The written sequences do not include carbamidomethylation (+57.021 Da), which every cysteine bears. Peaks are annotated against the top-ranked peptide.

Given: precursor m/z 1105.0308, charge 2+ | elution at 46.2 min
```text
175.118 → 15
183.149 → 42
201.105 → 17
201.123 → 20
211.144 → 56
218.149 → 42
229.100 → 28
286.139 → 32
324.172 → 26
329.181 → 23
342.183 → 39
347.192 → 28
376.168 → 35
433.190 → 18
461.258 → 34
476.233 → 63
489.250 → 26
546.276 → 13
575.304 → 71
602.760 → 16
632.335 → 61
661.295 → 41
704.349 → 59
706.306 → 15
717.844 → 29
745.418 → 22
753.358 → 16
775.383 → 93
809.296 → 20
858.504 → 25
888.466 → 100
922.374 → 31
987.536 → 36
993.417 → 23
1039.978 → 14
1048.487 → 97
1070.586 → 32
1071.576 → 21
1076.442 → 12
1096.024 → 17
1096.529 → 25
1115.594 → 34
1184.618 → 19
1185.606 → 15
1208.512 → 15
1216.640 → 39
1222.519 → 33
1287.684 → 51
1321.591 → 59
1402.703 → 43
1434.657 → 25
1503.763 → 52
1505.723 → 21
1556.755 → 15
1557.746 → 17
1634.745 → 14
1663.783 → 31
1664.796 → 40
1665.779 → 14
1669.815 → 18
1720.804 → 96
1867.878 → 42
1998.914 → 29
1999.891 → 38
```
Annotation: 183.15 -> a2; 201.11 -> internal PM-28; 201.12 -> y2-17; 211.14 -> b2; 218.15 -> y2; 229.10 -> internal PM; 324.17 -> b3-18; 329.18 -> y3-18; 342.18 -> b3; 347.19 -> y3; 376.17 -> internal PMF; 433.19 -> internal PMFG; 461.26 -> a4; 476.23 -> y4; 489.25 -> b4; 546.28 -> b5; 575.30 -> y5; 704.35 -> y6; 706.31 -> b6; 775.38 -> y7; 888.47 -> y8; 922.37 -> b8; 987.54 -> y9; 993.42 -> b9; 1039.98 -> y19-17^2+; 1048.49 -> y19^2+; 1096.02 -> prec-18^2+; 1096.53 -> prec-18^2+ isotope; 1115.59 -> y10; 1216.64 -> y11; 1222.52 -> b11; 1287.68 -> y12; 1321.59 -> b12; 1402.70 -> y13; 1503.76 -> y14; 1505.72 -> b14; 1634.75 -> b15; 1663.78 -> y15; 1664.80 -> y15 isotope; 1720.80 -> y16; 1867.88 -> y17; 1998.91 -> y18
Suggested sequence: LPMFGCTDATQVLAEVEEAK [99%]
Mods: only the fixed ones
Elemental formula: C95H153N23O33S2
Explained intensity: 76%
Bonds covered: 18 of 19
Precursor neutral mass: 2208.047 Da
Order taken from the database: A19-K20

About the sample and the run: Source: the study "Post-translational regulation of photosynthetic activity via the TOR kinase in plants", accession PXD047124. Organism(s): Nicotiana benthamiana. Experimental condition: material: leaf. The protease used was trypsin. Fragmentation was carried out by HCD, with Q Exactive as the instrument.